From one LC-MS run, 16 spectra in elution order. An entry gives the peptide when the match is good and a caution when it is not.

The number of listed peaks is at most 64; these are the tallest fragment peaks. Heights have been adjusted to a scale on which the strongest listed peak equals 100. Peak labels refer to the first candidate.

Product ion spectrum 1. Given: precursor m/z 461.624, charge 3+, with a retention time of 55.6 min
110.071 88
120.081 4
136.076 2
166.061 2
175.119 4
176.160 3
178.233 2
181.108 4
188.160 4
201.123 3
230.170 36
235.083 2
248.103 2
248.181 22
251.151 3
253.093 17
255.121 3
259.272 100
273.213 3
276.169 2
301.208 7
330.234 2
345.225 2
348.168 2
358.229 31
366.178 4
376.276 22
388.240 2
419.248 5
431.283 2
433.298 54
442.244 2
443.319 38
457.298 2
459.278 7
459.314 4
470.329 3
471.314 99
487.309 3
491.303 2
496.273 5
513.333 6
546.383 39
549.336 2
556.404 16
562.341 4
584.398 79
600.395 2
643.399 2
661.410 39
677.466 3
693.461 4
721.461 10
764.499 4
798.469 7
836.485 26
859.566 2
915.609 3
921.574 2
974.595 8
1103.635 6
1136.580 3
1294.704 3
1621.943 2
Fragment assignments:
b3: 471.314
imm H: 110.071
b4: 584.398
y2: 433.298
y4: 661.410
y3: 546.383
a3: 443.319
whole tag: 230.170
b2: 358.229
b6: 836.485
y1: 376.276
internal-HD: 253.093
a4: 556.404
b5: 721.461
y5: 798.469
b1: 301.208
internal-LHD: 366.178
a5: 693.461
internal-LH: 251.151
a1: 273.213
a2: 330.234
y4-H2O: 643.399
Call: [TMT6plex]-AGLLHDIGK[TMT6plex] as its M+1 isotope
Probability correct: 0.99
Competing matches: nothing close

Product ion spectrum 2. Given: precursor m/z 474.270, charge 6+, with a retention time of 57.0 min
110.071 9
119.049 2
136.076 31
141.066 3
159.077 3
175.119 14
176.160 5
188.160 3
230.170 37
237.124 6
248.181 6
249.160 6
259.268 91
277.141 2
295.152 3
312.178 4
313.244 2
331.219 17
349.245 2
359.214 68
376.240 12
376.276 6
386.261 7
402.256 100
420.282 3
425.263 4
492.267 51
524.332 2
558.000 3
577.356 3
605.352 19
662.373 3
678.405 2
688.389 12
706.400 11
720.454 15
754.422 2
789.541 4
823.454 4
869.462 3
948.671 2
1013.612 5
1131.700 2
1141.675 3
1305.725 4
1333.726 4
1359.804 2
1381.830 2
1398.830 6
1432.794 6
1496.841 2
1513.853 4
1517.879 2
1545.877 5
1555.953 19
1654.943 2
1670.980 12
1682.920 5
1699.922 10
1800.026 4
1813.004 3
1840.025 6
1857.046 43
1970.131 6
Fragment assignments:
b2: 492.267
y14: 1857.046
whole tag: 230.170
imm Y: 136.076
y11: 1555.953
b3: 605.352
y6: 720.454
y1: 175.119
y12: 1670.980
b4-H2O: 688.389
b4: 706.400
imm H: 110.071
y14-NH3: 1840.025
y15: 1970.131
y8: 1013.612
y13: 1800.026
y3: 425.263
y2: 312.178
a3: 577.356
y9: 1141.675
b5: 869.462
y2-NH3: 295.152
a4: 678.405
y4: 524.332
a1: 349.245
Call: [TMT6plex]-FDLTYIGEDGK[TMT6plex]QHRPVVIHR as its M+2 isotope
Probability correct: 0.99
Competing matches: nothing close

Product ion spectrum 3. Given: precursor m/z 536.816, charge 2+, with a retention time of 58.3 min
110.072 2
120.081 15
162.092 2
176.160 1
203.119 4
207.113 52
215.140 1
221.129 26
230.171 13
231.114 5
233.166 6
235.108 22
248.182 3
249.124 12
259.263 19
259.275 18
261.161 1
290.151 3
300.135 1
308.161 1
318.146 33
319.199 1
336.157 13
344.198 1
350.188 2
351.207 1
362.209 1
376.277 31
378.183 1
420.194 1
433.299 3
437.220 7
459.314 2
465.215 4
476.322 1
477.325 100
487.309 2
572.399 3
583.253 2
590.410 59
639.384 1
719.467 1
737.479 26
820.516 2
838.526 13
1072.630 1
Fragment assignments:
y2: 477.325
y3: 590.410
a2: 207.113
b3-H2O: 318.146
y1: 376.277
y4: 737.479
internal-FT-CO: 221.129
b2: 235.108
imm F: 120.081
y5: 838.526
b3: 336.157
whole tag: 230.171
internal-FT: 249.124
internal-FI-CO: 233.166
internal-FT-H2O: 231.114
b4-H2O: 465.215
y3-H2O: 572.399
y2-H2O: 459.314
y5-H2O: 820.516
internal-FI: 261.161
prec: 1072.630
internal-TFI-H2O: 344.198
internal-IT: 215.140
internal-TFI: 362.209
a3: 308.161
y4-H2O: 719.467
Call: SFTFITK[TMT6plex]
Probability correct: 0.99
Competing matches: nothing close

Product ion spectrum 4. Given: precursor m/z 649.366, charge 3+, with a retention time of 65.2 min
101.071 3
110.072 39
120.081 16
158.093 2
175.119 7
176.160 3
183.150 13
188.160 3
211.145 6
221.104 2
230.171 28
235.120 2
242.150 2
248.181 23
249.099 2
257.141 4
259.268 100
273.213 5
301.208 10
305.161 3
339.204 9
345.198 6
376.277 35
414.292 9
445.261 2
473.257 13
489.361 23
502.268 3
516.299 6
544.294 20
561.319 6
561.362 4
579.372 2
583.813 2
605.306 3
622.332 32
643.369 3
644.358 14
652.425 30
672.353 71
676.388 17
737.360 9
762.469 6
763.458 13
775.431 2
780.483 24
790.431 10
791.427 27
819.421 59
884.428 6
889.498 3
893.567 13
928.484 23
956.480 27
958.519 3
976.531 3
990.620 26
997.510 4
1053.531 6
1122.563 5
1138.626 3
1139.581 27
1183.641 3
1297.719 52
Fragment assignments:
b4: 672.353
b5: 819.421
imm H: 110.072
y1: 376.277
y3: 652.425
whole tag: 230.171
a5: 791.427
b6: 956.480
y6: 990.620
y4: 780.483
a6: 928.484
y2: 489.361
b3: 544.294
imm F: 120.081
a4: 644.358
y5: 893.567
b2: 473.257
internal-PL-CO: 183.150
y4-NH3: 763.458
internal-PLQ: 339.204
y4-H2O: 762.469
internal-PL: 211.145
b1: 345.198
a3: 516.299
b7: 1053.531
internal-PLQY: 502.268
imm Q: 101.071
prec-H2O^3: 643.369
b8^2: 583.813
a2: 445.261
internal-LQ: 242.150
internal-HP: 235.120
Call: [TMT6plex]-N[Deamidated]QAQFHPLQYLK[TMT6plex]
Probability correct: 0.98
Competing matches: nothing close

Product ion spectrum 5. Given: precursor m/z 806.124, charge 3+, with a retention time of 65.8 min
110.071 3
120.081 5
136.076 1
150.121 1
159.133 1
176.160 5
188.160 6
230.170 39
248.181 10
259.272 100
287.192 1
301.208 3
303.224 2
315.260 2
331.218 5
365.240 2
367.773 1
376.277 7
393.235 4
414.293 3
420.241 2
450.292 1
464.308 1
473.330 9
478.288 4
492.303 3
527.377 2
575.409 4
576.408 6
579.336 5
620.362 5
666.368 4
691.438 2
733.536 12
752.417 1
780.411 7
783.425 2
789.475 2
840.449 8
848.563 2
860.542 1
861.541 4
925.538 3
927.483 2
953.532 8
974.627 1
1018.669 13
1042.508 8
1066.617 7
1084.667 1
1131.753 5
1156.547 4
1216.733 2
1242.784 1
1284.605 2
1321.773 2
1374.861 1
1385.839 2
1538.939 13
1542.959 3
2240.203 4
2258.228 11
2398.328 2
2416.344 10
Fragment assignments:
whole tag: 230.170
y5: 1018.669
y2: 733.536
b7: 1042.508
b5: 780.411
y1: 376.277
imm F: 120.081
b3: 579.336
y6: 1131.753
b1: 331.218
b8: 1156.547
b2: 478.288
b4: 666.368
b6: 927.483
a1: 303.224
y3: 848.563
b9: 1284.605
a5: 752.417
a2: 450.292
y7-NH3: 1242.784
Call: [TMT6plex]-TFTSNFDNQIGLDK[TMT6plex]K[TMT6plex] as its M+1 isotope
Probability correct: 0.99
Competing matches: nothing close

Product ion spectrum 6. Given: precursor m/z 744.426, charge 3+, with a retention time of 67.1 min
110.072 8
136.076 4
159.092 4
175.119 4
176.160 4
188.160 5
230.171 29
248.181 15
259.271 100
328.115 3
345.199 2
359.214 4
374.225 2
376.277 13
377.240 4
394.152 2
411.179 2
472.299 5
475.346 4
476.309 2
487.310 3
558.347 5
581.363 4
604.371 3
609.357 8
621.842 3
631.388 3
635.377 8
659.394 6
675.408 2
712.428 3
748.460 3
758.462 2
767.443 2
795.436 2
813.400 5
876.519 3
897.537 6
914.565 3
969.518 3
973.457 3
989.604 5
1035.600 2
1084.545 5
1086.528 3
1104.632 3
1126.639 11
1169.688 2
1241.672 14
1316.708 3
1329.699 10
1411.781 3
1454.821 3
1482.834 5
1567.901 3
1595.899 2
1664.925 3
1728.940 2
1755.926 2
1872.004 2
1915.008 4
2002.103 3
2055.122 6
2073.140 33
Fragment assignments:
whole tag: 230.171
b10: 1241.672
y1: 376.277
b9: 1126.639
y3: 635.377
b5: 659.394
b7-NH3: 897.537
y7: 989.604
b4: 558.347
y2: 475.346
y6: 876.519
b3: 487.310
b12: 1411.781
b7: 914.565
y8: 1104.632
internal-PDD: 328.115
y4: 748.460
y10: 1316.708
a14: 1567.901
b14: 1595.899
b6: 758.462
b15: 1755.926
b2: 374.225
Call: [TMT6plex]-GSLATVRPDDLGAIC[Carbamidomethyl]VK[TMT6plex] as its M+1 isotope
Probability correct: 0.99
Competing matches: nothing close

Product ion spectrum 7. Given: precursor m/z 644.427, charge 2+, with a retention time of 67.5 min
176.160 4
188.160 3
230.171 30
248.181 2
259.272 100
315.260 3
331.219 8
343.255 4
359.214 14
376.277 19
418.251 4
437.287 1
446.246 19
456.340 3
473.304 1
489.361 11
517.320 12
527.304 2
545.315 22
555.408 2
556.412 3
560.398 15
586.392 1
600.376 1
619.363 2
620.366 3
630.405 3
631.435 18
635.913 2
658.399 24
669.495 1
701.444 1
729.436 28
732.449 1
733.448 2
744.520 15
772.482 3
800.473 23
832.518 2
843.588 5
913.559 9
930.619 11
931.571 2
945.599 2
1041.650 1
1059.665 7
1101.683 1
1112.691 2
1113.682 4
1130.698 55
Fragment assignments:
whole tag: 230.171
y3-NH3: 545.315
y1: 376.277
b1: 343.255
b2: 456.340
y4 isotope: 620.366
b3 isotope: 556.412
a1: 315.260
y5 isotope: 733.448
b3: 555.408
y4: 619.363
y5: 732.449
Call: [TMT6plex]-LIVLGGEK[TMT6plex] as its M+1 isotope
Probability correct: 0.65
Competing matches: nothing close

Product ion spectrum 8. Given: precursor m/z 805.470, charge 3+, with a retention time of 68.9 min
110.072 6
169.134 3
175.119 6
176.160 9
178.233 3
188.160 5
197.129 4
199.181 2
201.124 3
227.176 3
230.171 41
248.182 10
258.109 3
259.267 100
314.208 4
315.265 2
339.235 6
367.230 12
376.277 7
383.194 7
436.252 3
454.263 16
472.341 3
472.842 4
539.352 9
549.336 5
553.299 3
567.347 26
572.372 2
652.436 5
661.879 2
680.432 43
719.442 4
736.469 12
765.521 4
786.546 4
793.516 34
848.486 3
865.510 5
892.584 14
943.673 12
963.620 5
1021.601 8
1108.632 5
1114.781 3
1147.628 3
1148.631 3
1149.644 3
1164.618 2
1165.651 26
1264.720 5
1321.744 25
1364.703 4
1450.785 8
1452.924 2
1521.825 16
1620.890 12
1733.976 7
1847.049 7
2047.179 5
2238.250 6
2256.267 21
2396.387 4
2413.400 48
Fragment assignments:
prec: 2413.400
b4: 680.432
whole tag: 230.171
b5: 793.516
b3: 567.347
y9: 1165.651
y11: 1321.744
b2: 454.263
y13: 1521.825
b6: 892.584
y4: 736.469
b1: 367.230
y14: 1620.890
a3: 539.352
y12: 1450.785
y7: 1021.601
y15: 1733.976
y16: 1847.049
a1: 339.235
imm H: 110.072
y1: 175.119
b7: 963.620
y8: 1108.632
y10: 1264.720
y5: 865.510
y18: 2047.179
a4: 652.436
b3-H2O: 549.336
internal-SII: 314.208
a5: 765.521
y4-NH3: 719.442
y5-NH3: 848.486
internal-II: 227.176
internal-SI: 201.124
y9-NH3 isotope: 1149.644
b2-H2O: 436.252
internal-AEG: 258.109
y9-NH3: 1148.631
internal-II-CO: 199.181
y3-NH3: 572.372
Call: [TMT6plex]-HSIIIVAEGVGSGVEFGK[TMT6plex]R as its M+1 isotope
Probability correct: 0.99
Competing matches: nothing close

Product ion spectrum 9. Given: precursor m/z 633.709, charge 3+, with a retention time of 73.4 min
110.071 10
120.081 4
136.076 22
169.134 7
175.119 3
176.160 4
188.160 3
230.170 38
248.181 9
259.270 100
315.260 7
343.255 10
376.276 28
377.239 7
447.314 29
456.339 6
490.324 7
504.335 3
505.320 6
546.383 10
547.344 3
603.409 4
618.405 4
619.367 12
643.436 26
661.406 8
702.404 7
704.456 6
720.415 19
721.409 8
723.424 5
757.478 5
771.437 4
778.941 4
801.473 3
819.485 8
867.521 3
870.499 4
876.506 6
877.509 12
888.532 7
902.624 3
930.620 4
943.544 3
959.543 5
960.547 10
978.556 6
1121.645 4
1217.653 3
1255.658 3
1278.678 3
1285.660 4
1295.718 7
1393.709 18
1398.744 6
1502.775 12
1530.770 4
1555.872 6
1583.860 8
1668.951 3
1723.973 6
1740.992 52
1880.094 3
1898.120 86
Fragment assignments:
prec: 1898.120
whole tag: 230.170
y1: 376.276
imm Y: 136.076
b1: 343.255
a1: 315.260
y9: 1295.718
b4: 704.456
b2: 456.339
y11: 1555.872
y2: 505.320
y4-NH3: 757.478
b3: 603.409
y3: 618.405
imm F: 120.081
y6-NH3: 943.544
b5: 867.521
Call: [TMT6plex]-LIFTYAGERLEK[TMT6plex] as its M+1 isotope
Probability correct: 0.95
Competing matches: nothing close

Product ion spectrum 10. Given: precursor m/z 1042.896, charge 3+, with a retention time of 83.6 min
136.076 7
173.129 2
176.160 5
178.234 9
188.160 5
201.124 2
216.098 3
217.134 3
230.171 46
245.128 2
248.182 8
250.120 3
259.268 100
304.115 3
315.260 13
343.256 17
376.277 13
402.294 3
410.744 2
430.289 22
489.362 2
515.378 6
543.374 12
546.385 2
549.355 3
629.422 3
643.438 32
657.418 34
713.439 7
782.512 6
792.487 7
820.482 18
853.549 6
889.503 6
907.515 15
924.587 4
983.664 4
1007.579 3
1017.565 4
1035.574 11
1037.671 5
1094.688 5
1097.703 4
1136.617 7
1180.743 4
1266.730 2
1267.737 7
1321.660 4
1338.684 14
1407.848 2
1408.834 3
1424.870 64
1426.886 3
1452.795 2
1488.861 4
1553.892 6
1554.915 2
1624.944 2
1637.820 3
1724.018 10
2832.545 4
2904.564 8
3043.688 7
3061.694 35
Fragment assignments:
y11-CH4SO: 1424.870
whole tag: 230.171
b4: 657.418
y4: 643.438
b2: 430.289
b5: 820.482
b1: 343.256
b6: 907.515
b10: 1338.684
a1: 315.260
y1: 376.277
b3: 543.374
b7: 1035.574
y14-CH4SO: 1724.018
a5: 792.487
imm Y: 136.076
b8: 1136.617
b6-H2O: 889.503
a3: 515.378
y5-NH3: 782.512
y11: 1488.861
y8: 1097.703
y9-CH4SO: 1180.743
y7: 983.664
b7-H2O: 1017.565
b10-NH3: 1321.660
y8^2: 549.355
a2: 402.294
a4: 629.422
a7: 1007.579
b13: 1637.820
internal-PF-CO: 217.134
internal-TSD: 304.115
internal-SQ: 216.098
y3: 546.385
y13-CH4SO: 1624.944
internal-SL: 201.124
internal-PF: 245.128
internal-SL-CO: 173.129
y2: 489.362
Call: [TMT6plex]-ISLNYSQTSDVAEPFM[Oxidation]NALRPGIK[TMT6plex] as its M+1 isotope
Probability correct: 0.98
Competing matches: nothing close

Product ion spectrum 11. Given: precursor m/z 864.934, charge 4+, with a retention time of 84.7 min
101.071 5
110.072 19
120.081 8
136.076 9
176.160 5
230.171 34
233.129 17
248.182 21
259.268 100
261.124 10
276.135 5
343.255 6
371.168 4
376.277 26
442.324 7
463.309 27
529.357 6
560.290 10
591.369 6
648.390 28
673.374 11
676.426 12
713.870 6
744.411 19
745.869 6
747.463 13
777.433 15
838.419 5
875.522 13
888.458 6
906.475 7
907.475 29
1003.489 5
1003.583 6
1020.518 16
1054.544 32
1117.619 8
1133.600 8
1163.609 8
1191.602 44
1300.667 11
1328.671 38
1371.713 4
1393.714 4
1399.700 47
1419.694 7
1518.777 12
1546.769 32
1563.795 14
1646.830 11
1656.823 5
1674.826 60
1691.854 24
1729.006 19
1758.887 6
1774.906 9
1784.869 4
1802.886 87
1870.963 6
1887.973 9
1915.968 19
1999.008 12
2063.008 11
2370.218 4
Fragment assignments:
b13: 1802.886
b12: 1674.826
b10: 1399.700
b8: 1191.602
b9: 1328.671
whole tag: 230.171
b7: 1054.544
b11: 1546.769
b6: 907.475
y4: 648.390
y2: 463.309
y1: 376.277
b5: 744.411
imm H: 110.072
b14: 1915.968
internal-PY-CO: 233.129
y7: 1020.518
y5: 777.433
a11: 1518.777
b15-CH4SO: 1999.008
b4: 673.374
b15: 2063.008
a9: 1300.667
a12: 1646.830
internal-PY: 261.124
b3: 560.290
a14: 1887.973
imm Y: 136.076
a8: 1163.609
imm F: 120.081
y8: 1133.600
y6: 906.475
y3: 591.369
y6-H2O: 888.458
imm Q: 101.071
b12-H2O: 1656.823
y7-NH3: 1003.489
internal-FQ: 276.135
y10: 1393.714
b13-H2O: 1784.869
a10: 1371.713
Call: [TMT6plex]-NSELAYFHHAFQQIM[Oxidation]PYLNEEGQSK[TMT6plex] as its M+1 isotope
Probability correct: 0.99
Competing matches: nothing close

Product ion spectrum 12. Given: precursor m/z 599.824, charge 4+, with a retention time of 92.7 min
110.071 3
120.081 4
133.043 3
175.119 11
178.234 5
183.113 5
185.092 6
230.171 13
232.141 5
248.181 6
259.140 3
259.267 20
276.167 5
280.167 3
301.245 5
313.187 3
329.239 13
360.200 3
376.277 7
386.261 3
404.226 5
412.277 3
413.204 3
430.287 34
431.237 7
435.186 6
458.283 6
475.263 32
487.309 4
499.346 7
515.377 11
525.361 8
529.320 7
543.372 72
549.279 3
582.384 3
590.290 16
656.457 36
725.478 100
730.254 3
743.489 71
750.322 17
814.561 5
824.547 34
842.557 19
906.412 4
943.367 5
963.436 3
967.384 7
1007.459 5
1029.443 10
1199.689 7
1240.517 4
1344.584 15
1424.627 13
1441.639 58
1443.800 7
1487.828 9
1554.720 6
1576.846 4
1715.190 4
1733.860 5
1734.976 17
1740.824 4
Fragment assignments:
b5-H2O: 725.478
b3: 543.372
b5: 743.489
y13: 1441.639
b4: 656.457
b2: 430.287
b6-H2O: 824.547
y4: 475.263
b6: 842.557
y6: 750.322
y5: 590.290
y12: 1344.584
whole tag: 230.171
b1: 329.239
y1: 175.119
a3: 515.377
b3-H2O: 525.361
y14: 1554.720
internal-PSID[Cation:Na]: 435.186
internal-PS: 185.092
y3: 404.226
a1: 301.245
y9: 1007.459
y2: 276.167
a6: 814.561
y11-NH3: 1240.517
y8: 906.412
y16: 1740.824
b2-H2O: 412.277
imm C(cam): 133.043
y2-NH3: 259.140
Call: [TMT6plex]-VTIISVIPSIDTGVC[Carbamidomethyl]DAQTR and a sodium ion in place of a proton (+21.982 Da), position not fixed by the fragments
Probability correct: 0.90
Competing matches: nothing close

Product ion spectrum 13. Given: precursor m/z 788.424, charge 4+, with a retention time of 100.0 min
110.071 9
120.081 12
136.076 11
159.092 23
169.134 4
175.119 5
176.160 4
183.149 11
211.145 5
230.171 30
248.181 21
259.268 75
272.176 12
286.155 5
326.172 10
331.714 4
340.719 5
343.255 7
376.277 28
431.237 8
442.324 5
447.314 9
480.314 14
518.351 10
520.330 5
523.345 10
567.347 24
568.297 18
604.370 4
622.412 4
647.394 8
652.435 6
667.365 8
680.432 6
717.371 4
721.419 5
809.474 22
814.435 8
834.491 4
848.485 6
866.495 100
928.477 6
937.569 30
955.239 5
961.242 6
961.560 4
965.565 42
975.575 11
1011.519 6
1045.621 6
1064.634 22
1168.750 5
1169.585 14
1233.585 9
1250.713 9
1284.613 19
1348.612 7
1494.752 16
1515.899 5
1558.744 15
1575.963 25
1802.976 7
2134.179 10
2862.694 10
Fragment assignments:
b6: 866.495
b7: 965.565
a7: 937.569
whole tag: 230.171
b3: 567.347
imm W: 159.092
b8: 1064.634
b5: 809.474
y11-CH4SO: 1284.613
y4: 568.297
y13-CH4SO: 1494.752
y13: 1558.744
y10-CH4SO: 1169.585
b2: 480.314
imm F: 120.081
internal-PI-CO: 183.149
internal-IDP: 326.172
imm H: 110.071
y10: 1233.585
b9: 1250.713
y6: 814.435
y3: 431.237
y5: 667.365
b1: 343.255
y11: 1348.612
b4: 680.432
y7: 928.477
a4: 652.435
b6-H2O: 848.485
y8-CH4SO: 1011.519
y2-NH3: 286.155
y1: 175.119
b4^2: 340.719
internal-PI: 211.145
b4-H2O^2: 331.714
Call: [TMT6plex]-IHSLEGVVWIIDPIDGTM[Oxidation]NFVHQQR as its M+1 isotope
Probability correct: 0.90
Competing matches: nothing close

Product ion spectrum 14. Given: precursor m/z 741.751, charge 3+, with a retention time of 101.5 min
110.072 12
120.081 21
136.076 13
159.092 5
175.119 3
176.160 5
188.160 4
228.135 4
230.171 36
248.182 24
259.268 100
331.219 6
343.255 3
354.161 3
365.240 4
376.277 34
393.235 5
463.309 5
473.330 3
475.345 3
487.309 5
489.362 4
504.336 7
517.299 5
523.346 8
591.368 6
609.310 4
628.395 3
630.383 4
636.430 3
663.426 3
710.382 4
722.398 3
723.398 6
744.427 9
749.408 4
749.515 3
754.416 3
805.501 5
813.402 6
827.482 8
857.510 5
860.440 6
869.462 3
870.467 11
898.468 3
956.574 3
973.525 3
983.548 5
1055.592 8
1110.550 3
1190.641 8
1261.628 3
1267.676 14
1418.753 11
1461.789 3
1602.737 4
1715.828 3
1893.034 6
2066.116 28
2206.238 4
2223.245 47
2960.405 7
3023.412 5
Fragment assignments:
prec: 2223.245
whole tag: 230.171
y1: 376.277
y10: 1267.676
b10: 1418.753
b4: 744.427
b8: 1190.641
b1: 331.219
y15: 1893.034
b2: 517.299
y2: 463.309
imm W: 159.092
b5: 857.510
y6: 805.501
b3: 630.383
b6: 956.574
y4: 663.426
Call: [TMT6plex]-TWINIVPDLDAASISK[TMT6plex] with a sodium ion in place of a proton (+21.982 Da) (unlocalised)
Probability correct: 0.90
Competing matches: nothing close

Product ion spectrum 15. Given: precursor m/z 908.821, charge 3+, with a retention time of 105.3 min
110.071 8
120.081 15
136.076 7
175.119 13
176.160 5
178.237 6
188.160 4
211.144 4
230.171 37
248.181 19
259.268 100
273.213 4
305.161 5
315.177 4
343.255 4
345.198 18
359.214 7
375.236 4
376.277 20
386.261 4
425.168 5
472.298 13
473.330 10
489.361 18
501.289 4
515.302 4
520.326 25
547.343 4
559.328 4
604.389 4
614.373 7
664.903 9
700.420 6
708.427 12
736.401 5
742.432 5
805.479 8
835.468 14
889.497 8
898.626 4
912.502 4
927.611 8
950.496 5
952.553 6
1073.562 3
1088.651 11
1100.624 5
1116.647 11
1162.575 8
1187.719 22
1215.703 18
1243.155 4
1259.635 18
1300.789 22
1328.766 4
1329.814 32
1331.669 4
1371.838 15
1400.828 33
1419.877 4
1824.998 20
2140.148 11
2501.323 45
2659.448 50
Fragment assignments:
whole tag: 230.171
y4: 520.326
a8: 1187.719
b8: 1215.703
y11-CH4SO: 1259.635
imm F: 120.081
y7: 835.468
y1: 175.119
b2: 472.298
b4-NH3: 708.427
b7: 1116.647
a7: 1088.651
b9^2: 664.903
y10-CH4SO: 1162.575
b5-NH3: 805.479
b1: 359.214
b10^2: 700.420
b6-NH3: 952.553
y2-NH3: 305.161
y6: 736.401
y8: 950.496
Call: [TMT6plex]-ELPRPFFVLAPM[Oxidation]EDVTDVVFR as its M+2 isotope
Probability correct: 0.99
Competing matches: nothing close

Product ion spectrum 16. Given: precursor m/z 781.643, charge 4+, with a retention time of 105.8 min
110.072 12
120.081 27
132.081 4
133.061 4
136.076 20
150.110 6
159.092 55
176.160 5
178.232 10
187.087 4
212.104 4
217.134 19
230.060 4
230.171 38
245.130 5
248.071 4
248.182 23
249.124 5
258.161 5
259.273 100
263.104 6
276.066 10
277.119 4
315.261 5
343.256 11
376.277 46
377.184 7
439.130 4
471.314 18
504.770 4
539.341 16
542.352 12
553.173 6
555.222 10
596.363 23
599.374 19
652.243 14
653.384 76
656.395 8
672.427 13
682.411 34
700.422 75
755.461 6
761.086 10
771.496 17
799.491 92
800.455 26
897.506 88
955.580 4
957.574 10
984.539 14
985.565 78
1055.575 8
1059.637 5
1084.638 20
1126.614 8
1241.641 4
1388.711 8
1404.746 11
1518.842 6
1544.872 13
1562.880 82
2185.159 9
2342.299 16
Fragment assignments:
b6: 799.491
y6: 897.506
b7: 985.565
y4: 653.384
b5: 700.422
imm W: 159.092
y1: 376.277
whole tag: 230.171
b5-H2O: 682.411
imm F: 120.081
y5: 800.455
y3: 596.363
b8: 1084.638
imm Y: 136.076
b4: 599.374
internal-PF-CO: 217.134
b2: 471.314
a6: 771.496
y2: 539.341
y7: 984.539
a5: 672.427
b3: 542.352
b1: 343.256
a7: 957.574
y8: 1055.575
y11: 1388.711
y9: 1126.614
internal-NC[Carbamidomethyl]YN[Deamidated]: 553.173
internal-FD: 263.104
internal-PF: 245.130
a1: 315.261
y10: 1241.641
internal-C[Carbamidomethyl]YN[Deamidated]: 439.130
Call: [TMT6plex]-LQAGTVWVNC[Carbamidomethyl]YN[Deamidated]VFDAASPFGGYK[TMT6plex]
Probability correct: 0.45
Competing matches: [TMT6plex]-LQAGTVWVN[Deamidated]C[Carbamidomethyl]YNVFDAASPFGGYK[TMT6plex] (prob. 0.35); [TMT6plex]-LQAGTVWVNC[Carbamidomethyl]YNVFDAASPFGGYK[TMT6plex] as its M+1 isotope (prob. 0.10)

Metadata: The material is from Bacillus subtilis PY79. Conditions of this sample: strain: PY79; material: mature spores; extract: high pH reversed-phase peptide fraction; fraction: 6. The sample was digested using trypsin. The spectra were recorded on Orbitrap Fusion.